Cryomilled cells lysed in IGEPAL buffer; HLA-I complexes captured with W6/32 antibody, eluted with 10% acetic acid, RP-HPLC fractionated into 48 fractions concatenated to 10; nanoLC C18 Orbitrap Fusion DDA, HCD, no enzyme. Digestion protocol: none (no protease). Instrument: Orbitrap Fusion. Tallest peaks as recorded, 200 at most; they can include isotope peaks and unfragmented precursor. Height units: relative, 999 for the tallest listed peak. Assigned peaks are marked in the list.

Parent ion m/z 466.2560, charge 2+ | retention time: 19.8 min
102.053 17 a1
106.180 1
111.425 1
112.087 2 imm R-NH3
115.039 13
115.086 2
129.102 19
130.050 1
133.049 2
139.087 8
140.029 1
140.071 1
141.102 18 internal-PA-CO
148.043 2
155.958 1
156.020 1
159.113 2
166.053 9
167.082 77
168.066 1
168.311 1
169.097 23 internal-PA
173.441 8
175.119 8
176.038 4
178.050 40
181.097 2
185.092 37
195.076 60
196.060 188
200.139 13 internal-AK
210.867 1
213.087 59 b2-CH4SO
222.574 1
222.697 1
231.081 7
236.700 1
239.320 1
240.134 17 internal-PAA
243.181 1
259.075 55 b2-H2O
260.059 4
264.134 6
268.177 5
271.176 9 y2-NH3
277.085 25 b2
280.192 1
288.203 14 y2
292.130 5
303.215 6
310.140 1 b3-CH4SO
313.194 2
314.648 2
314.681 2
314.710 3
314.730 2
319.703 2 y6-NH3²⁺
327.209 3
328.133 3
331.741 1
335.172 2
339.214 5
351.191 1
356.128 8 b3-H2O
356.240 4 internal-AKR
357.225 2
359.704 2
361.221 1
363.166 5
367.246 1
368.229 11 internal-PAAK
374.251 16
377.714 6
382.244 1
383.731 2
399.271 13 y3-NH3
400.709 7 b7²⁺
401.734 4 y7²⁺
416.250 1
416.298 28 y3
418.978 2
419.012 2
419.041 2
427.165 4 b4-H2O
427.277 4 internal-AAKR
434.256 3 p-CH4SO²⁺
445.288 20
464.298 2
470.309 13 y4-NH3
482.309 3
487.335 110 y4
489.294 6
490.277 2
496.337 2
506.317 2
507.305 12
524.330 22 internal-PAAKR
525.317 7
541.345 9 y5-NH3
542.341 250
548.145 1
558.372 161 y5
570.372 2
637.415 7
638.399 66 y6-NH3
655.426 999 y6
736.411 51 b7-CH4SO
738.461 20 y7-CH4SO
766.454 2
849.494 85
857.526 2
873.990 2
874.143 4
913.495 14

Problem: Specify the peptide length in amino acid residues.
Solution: 8 residues in total.

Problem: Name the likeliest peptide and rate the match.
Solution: EM[+15.9949]PAAKRL
Confidence in the match: 99%

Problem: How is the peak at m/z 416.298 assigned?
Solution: The ion y3 accounts for m/z 416.298: the last 3 residues (KRL), charge 1+.

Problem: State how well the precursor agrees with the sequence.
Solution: Calculated m/z 466.2551 implies an error of +1.9 ppm.

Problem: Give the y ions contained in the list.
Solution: y2, y3, y4, y5, y6 and y7.

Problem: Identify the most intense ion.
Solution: m/z 655.426 is labelled y6, which refers to the last 6 residues (PAAKRL), charge 1+.